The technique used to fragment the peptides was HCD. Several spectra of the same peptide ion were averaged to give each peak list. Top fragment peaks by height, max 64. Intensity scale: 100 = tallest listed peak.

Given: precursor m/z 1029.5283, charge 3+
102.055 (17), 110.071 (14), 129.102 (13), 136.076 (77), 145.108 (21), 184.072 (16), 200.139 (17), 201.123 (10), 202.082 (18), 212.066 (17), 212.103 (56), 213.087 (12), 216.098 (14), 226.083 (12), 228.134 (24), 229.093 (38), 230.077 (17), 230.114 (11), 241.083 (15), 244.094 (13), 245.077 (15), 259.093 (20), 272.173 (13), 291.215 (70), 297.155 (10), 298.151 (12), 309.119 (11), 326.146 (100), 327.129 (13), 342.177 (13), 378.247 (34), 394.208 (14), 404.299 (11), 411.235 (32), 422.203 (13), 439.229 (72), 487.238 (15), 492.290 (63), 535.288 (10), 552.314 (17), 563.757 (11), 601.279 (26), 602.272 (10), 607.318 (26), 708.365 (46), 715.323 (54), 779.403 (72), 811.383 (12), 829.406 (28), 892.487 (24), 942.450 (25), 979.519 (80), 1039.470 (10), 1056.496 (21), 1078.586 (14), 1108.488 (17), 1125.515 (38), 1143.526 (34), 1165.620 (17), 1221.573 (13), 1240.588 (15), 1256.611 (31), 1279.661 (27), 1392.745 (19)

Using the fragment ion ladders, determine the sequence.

For precursor m/z 1029.5283 and charge 3+: neutral mass 3085.563 Da.

y series, read from the C-terminus, beginning at water plus a proton (19.018):
y1 291.215: +272.197 = K(+144.10)
y2 378.247: +87.032 = S
y3 492.290: +114.043 = N
y4 607.318: +115.028 = D
y5 708.365: +101.047 = T
y6 779.403: +71.038 = A
y7 892.487: +113.084 = L/I
y8 979.519: +87.032 = S
y9 1078.586: +99.067 = V
y10 1165.620: +87.034 = S
y11 1279.661: +114.041 = N
y12 1392.745: +113.084 = L/I
Mass difference, last y ion to MH+: 1693.83 = a gap, left open

Reading the b ions from the N-terminus, with a proton (1.007) as the start:
b 487.238: +486.231 = a gap, left open
b 601.279: +114.041 = N
b 715.323: +114.044 = N
b 942.450: +227.127 = perhaps A + R, or L/I + N, or Q + V (order unknown)
b 1056.496: +114.046 = N
b 1143.526: +87.030 = S
b 1256.611: +113.085 = L/I

Between the cleavages of b 1256.611 and y 1392.745, by the precursor mass: 438.22 = a gap, left open

Partial sequence: [gap 486.231]NN[gap 227.127]NSL[gap 438.22]LNSVSLATDNSK[iTRAQ4plex]. Each L may be isoleucine.

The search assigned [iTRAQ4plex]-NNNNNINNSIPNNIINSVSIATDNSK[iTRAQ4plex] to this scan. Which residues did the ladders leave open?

486.231 = [iTRAQ4plex]-NNN (calculated 486.231)
227.127 = IN (calculated 227.127)
438.22 = PNNI (calculated 438.223)
Its calculated mass is 3085.563 Da, and the precursor gives 3085.563.

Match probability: 99%
Peak assignments: 291.215 y1+; 378.247 y2+; 492.290 y3+; 607.318 y4+; 708.365 y5+; 779.403 y6+; 892.487 y7+; 979.519 y8+; 1078.586 y9+; 1165.620 y10+; 1279.661 y11+; 1392.745 y12+; 487.238 b3+; 601.279 b4+; 715.323 b5+; 942.450 b7+; 1056.496 b8+; 1143.526 b9+; 1256.611 b10+; 811.383 b6-NH3+; 1039.470 b8-NH3+; 1125.515 b9-H2O+; 184.072 int NS-H2O; 200.139 int NI-CO; 201.123 int SI; 202.082 int NS; 212.103 int PN; 228.134 int NI; 229.093 int NN; 230.077 int DN; 326.146 int PNN; 342.177 int NNI; 439.229 int IPNN; 552.314 int PNNII; 145.108 tag ion